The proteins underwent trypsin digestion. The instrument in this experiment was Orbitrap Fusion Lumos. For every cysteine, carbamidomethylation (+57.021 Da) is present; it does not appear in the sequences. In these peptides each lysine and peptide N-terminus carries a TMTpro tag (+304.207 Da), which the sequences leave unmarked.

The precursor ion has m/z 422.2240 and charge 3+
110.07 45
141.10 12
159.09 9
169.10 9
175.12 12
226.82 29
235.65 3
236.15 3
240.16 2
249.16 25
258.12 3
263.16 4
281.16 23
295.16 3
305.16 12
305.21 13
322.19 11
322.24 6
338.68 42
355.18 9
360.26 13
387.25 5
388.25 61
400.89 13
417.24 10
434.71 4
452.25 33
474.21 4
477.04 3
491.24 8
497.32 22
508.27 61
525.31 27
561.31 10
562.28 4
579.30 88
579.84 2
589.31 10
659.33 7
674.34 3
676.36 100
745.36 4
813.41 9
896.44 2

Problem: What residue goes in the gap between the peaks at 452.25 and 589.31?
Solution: Observed difference: 137.06. Matching residue: histidine (H). Residue mass: 137.06.

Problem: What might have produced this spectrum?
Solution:
- M[+15.9949]HPAWFR: 0.99

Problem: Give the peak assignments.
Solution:
  110.07 imm(H)
  141.10 internal-PA-CO
  159.09 imm(W)
  169.10 internal-PA
  175.12 y(1)
  258.12 internal-AW
  295.16 b(2)²⁺
  305.16 y(2)-NH3
  305.21 cleaved tag
  322.19 y(2)
  338.68 y(5)²⁺
  355.18 internal-PAW
  400.89 prec-CH4SO³⁺
  452.25 b(1)
  491.24 y(3)-NH3
  508.27 y(3)
  525.31 b(2)-CH4SO
  561.31 a(2)
  562.28 y(4)-NH3
  579.30 y(4)
  589.31 b(2)
  659.33 y(5)-NH3
  676.36 y(5)
  813.41 y(6)

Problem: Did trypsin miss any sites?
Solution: None.